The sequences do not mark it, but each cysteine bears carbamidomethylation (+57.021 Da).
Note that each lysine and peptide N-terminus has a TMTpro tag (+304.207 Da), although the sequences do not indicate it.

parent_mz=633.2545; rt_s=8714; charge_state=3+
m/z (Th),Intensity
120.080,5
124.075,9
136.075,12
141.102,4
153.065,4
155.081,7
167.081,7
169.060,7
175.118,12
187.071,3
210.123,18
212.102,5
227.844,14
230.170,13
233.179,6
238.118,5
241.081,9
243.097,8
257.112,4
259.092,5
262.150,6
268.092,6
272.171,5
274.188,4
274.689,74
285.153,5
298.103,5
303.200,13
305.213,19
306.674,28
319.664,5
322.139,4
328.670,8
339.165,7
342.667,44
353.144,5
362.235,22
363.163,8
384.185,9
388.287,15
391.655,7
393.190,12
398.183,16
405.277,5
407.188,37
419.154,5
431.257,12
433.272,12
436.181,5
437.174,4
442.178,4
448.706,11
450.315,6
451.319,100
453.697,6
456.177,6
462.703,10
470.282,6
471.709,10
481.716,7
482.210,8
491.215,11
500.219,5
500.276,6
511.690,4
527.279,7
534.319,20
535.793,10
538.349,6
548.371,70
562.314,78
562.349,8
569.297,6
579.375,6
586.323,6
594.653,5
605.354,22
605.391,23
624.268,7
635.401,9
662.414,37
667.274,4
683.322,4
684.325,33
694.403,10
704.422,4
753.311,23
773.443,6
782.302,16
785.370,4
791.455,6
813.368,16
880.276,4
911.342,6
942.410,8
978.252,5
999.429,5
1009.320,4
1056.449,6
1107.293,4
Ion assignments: y1 +K at 451.319, y2 +P at 548.371, y2++ at 274.689, y3 +G at 605.391, y3++ at 303.200, y4 +G at 662.414, y5 +E at 791.455, b1 +G at 362.235, b5 at 978.252, b6 +E at 1107.293, y5-H2O at 773.443, b2-H3PO4 at 431.257, b5-H3PO4 at 880.276, b6-H3PO4 at 1009.320, internal-GGP at 212.102, whole tag at 305.213
Likeliest peptide: GS[Phospho]S[Phospho]S[Phospho]DEEGGPK (99%)
Mods: phosphorylation on S2, phosphorylation on S3 and phosphorylation on S4 | Matched intensity: 32% | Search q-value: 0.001 | Species: Homo sapiens | Measured neutral mass: 1896.742 Da | Order not shown by the fragments: S2-D5

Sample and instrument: This one is from Homo sapiens. Sample conditions: method: TMTpro 18-plex, Orbitrap HCD MS2. Peptides were generated by digestion with trypsin. Peptide fragmentation: HCD.